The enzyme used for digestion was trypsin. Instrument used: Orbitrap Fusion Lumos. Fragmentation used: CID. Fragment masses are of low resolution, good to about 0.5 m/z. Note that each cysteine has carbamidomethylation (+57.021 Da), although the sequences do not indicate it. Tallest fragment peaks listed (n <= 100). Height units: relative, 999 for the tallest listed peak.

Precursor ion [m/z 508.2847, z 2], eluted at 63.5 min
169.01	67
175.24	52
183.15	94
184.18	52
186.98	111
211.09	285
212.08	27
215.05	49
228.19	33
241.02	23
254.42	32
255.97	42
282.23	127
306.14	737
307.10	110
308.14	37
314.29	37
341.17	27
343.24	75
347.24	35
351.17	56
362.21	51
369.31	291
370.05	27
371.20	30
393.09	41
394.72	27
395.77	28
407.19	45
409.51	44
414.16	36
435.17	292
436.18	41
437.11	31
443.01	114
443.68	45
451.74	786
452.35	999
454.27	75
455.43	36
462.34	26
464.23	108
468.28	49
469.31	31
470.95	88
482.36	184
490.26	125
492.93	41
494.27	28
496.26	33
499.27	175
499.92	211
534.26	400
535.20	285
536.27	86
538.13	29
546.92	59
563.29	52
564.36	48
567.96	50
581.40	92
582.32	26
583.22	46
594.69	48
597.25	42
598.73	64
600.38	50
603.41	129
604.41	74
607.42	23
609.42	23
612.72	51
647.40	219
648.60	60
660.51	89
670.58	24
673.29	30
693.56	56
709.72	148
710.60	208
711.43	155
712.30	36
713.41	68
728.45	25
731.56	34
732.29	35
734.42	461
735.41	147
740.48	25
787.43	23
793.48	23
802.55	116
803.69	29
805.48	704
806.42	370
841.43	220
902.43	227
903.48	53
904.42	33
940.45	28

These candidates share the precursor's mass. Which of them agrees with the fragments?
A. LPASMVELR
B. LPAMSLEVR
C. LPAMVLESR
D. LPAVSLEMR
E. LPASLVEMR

Which one? E, LPASLVEMR. Count the b and y ions that match: 12 for A, 10 for B, 9 for C, 13 for D and 16 for E.

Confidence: high, 99%
Peak assignments: 175.24 is y1 | 183.15 is a2 | 211.09 is b2 | 282.23 is b3 | 306.14 is y2 | 351.17 is b4-H2O | 369.31 is b4 | 435.17 is y3 | 436.18 is y3 iso1 | 451.74 is y8^2+ | 464.23 is b5-H2O | 482.36 is b5 | 499.27 is precursor-H2O^2+ | 534.26 is y4 | 563.29 is b6-H2O | 581.40 is b6 | 582.32 is b6 iso1 | 647.40 is y5 | 710.60 is b7 | 734.42 is y6 | 735.41 is y6 iso1 | 787.43 is y7-H2O | 805.48 is y7 | 806.42 is y7 iso1 | 841.43 is b8 | 902.43 is y8 | 903.48 is y8 iso1